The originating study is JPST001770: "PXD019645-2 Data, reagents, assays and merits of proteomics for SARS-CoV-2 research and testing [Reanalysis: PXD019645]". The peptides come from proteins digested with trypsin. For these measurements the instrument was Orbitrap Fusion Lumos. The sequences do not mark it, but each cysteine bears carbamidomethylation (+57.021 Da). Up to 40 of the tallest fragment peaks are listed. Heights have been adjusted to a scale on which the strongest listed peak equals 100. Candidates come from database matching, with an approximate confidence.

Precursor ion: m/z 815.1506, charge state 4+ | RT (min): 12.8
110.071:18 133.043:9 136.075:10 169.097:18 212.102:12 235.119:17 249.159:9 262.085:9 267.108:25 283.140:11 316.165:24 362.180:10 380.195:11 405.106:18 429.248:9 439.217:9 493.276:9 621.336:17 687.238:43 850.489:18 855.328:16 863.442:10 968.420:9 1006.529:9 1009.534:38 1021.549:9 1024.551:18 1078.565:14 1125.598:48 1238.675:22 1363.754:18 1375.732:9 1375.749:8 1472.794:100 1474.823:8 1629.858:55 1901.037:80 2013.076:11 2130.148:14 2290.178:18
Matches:
1. CEDPNAPAICTQPAFLPHITSSPVAHLASR, probability 90%
PTMs: only the fixed ones
Formula: C141H221N41O44S2
Monoisotopic mass: 3256.5758 Da
Precursor mass error: -0.8 ppm
Explained intensity: 67%
Cleavages seen: 12 of 29
Fragment annotation: imm. H (110.071) | a1 (133.043) | internal AP (169.097) | internal PN (212.102) | internal PH (235.119) | a2 (262.085) | internal PNA (283.140) | y3-17 (316.165) | internal PNAP (380.195) | b3 (405.106) | y4-17 (429.248) | b6 (687.238) | y8 (850.489) | b8 (855.328) | b9 (968.420) | y10 (1024.551) | y11 (1125.598) | y12 (1238.675) | y13 (1375.749) | y14 (1472.794) | y18 (1901.037) | y20 (2130.148) | y21 (2290.178)